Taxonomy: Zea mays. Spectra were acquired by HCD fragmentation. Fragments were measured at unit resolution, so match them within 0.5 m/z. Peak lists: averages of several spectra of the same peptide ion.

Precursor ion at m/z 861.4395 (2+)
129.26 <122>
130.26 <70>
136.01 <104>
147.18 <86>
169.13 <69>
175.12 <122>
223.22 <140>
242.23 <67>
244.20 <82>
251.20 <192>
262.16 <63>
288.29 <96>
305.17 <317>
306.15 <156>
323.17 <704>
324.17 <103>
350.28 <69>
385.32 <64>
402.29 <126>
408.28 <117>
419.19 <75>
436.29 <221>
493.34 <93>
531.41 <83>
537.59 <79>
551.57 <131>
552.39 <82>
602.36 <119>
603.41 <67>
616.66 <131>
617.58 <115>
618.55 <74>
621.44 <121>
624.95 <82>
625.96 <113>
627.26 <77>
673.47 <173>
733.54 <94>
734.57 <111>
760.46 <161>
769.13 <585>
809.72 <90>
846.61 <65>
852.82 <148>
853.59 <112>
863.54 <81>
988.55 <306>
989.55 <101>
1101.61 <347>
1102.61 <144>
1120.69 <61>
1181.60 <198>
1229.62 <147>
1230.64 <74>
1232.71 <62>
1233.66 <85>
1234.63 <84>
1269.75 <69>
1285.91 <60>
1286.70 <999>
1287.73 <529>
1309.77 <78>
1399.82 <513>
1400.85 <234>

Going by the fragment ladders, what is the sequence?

In neutral form, the 2+ precursor at m/z 861.4395 has a mass of 1720.864 Da.

y series, reading in from the C-terminus, initial value water plus a proton (19.018):
y1 175.12: +156.10 = R
y2 288.29: +113.17 = L/I
y3 402.29: +114.00 = N
y4 531.41: +129.12 = E
y5 602.36: +70.95 = A
y6 673.47: +71.11 = A
y8 988.55: +315.08 = a mass that would fit E + W
y9 1101.61: +113.06 = L/I
y10 1229.62: +128.01 = K/Q
y11 1286.70: +57.08 = G
y12 1399.82: +113.12 = L/I
Step from the last y ion to MH+: 322.05 = a stretch that the mass alone does not identify

We read the b series from the N-terminus, starting from a proton (1.007):
b? 323.17: +322.16 = a stretch that the mass alone does not identify
b? 436.29: +113.12 = L/I
b? 493.34: +57.05 = G
b? 621.44: +128.10 = K/Q
b? 734.57: +113.13 = L/I
b? 863.54: +128.97 = E
b? 1120.69: +257.15 = a mass that would fit A + W, or E + K/Q, or R + T

Between the cleavages of b 863.54 and y 673.47, by the precursor mass: 185.87 = W

The steps fix [322.16 Da]LG(K/Q)LEWAAENLR, where a mass stands for residues that they leave open. Each L may be isoleucine.

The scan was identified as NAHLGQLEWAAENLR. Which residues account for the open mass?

322.16: NAH, 322.139 by calculation
Its calculated mass is 1720.865 Da, and the precursor gives 1720.864.

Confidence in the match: firm
Marked peaks: b2-17 169.13, y1 175.12, y2 288.29, b3-18 305.17, b3 323.17, y3-17 385.32, y3 402.29, a4 408.28, b4-17 419.19, b4 436.29, b5 493.34, y4 531.41, y9(2+) 551.57, y5 602.36, b6 621.44, y6 673.47, b7 734.57, y13(2+) 769.13, b8-17 846.61, parent-18(2+) 852.82, b8 863.54, y8 988.55, y8 13C 989.55, y9 1101.61, b10 1120.69, y10 1229.62, y10 13C 1230.64, y11-17 1269.75, y11 1286.70, y11 13C 1287.73, y12 1399.82, y12 13C 1400.85